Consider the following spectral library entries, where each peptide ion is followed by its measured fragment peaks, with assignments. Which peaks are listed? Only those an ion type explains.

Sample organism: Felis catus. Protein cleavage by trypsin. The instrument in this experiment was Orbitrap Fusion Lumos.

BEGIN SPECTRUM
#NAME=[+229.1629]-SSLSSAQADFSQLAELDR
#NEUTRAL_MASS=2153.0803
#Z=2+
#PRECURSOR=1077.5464
peak_mz, rel. int., ion
175.118, 819, y1
230.169, 999, intact tag
289.206, 163, a1
317.201, 399, b1
376.238, 125, a2
403.229, 208, y3
404.233, 484, b2
489.322, 261, a3
517.317, 432, b3
576.354, 151, a4
603.307, 183, y5
604.348, 516, b4
663.386, 210, a5
691.381, 387, b5
716.392, 201, y6
734.423, 280, a6
762.416, 274, b6
890.473, 476, b7
931.482, 212, y8
961.507, 194, b8
1068.538, 301, prec-H2O²⁺
1069.032, 453, prec-NH3²⁺
1193.580, 144, y10
1264.613, 261, y11
1392.681, 178, y12
1463.715, 220, y13
1550.749, 207, y14
1637.771, 269, y15
1751.863, 181, b15
END SPECTRUM
Conf.: 98%

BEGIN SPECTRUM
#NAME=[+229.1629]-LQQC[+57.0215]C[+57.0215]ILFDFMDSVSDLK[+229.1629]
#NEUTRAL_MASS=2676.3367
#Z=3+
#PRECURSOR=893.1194
peak_mz, rel. int., ion
120.081, 444, immonium F
133.043, 105, immonium C(cam)
230.170, 414, intact tag
263.102, 159, int FD
343.255, 108, b1
376.187, 222, int LFD
376.276, 647, y1
471.313, 184, b2
489.360, 691, y2
599.371, 223, b3
604.387, 315, y3
691.419, 999, y4
759.404, 216, b4
790.487, 223, y5
877.520, 190, y6
919.432, 522, b5
992.545, 221, y7
1004.523, 220, a6
1032.517, 636, b6
1145.599, 411, b7
1407.704, 233, b9
END SPECTRUM
Conf.: 99%